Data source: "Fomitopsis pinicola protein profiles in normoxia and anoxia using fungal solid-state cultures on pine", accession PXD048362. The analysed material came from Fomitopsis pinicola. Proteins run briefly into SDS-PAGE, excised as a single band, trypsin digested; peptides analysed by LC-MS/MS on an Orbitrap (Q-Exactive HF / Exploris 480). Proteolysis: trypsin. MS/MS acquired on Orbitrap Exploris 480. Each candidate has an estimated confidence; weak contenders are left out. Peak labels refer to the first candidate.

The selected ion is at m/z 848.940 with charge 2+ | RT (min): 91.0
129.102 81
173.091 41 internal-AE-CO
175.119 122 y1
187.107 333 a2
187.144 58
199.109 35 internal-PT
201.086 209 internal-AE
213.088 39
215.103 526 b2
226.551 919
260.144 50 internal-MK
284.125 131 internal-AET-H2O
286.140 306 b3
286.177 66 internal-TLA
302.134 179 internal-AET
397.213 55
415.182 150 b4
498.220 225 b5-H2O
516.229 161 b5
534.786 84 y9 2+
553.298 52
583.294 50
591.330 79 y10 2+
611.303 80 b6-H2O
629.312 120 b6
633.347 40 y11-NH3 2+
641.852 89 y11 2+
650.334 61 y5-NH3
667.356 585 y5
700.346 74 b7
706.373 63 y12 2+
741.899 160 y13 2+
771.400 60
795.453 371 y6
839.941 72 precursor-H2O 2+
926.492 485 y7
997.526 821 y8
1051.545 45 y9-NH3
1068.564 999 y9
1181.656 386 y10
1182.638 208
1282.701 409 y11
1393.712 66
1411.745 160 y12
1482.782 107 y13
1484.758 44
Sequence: DVAETLAAMKPTFFR
Assignment confidence: firm
Competing matches: -
Modifications: none
Calculated mass: 1695.8654 Da
Matched intensity: 83%
Backbone bonds with an ion: 10 of 14
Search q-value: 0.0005
Precursor neutral mass: 1695.865 Da
Stretches of unproven order: D1-V2, P11-F14